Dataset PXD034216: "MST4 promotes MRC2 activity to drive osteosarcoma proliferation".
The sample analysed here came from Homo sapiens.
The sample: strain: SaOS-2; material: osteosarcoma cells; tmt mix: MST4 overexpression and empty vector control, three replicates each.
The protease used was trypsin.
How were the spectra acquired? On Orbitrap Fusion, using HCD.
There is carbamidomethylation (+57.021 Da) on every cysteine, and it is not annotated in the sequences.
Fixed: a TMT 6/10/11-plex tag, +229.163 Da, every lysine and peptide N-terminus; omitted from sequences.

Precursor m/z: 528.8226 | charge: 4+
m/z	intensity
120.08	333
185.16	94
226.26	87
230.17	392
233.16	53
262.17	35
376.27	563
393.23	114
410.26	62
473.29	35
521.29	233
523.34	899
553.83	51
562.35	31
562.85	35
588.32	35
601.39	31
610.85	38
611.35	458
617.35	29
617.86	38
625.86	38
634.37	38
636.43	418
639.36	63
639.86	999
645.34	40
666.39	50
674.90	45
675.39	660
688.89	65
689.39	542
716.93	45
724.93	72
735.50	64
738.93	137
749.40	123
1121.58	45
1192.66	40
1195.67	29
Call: YQLDKDGVVLFK (prob. 99%)
Modified residues: only the fixed ones
Elemental formula: C91[13C]12H165N18[15N]3O25
Calculated monoisotopic mass: 2111.2599 Da
Precursor error: +0.7 ppm
Matched intensity: 77%
Bonds covered: 11 of 11
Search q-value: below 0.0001
Protein's organism: Homo sapiens
Neutral mass: 2111.261 Da
Identified fragments: {"b_7++": 639.86, "y_2": 523.34, "y_1": 376.27, "b_8++": 689.39, "b_6++": 611.35, "y_3": 636.43, "cleaved tag": 230.17, "imm(F)": 120.08, "b_2": 521.29, "b_9++": 738.93, "b_4": 749.40, "b_1": 393.23, "y_4": 735.50, "b_5++": 553.83, "internal DKDG": 645.34, "b_3": 634.37, "internal DK": 473.29, "y_2++": 262.17, "internal DKD": 588.32, "b_3-NH3": 617.35}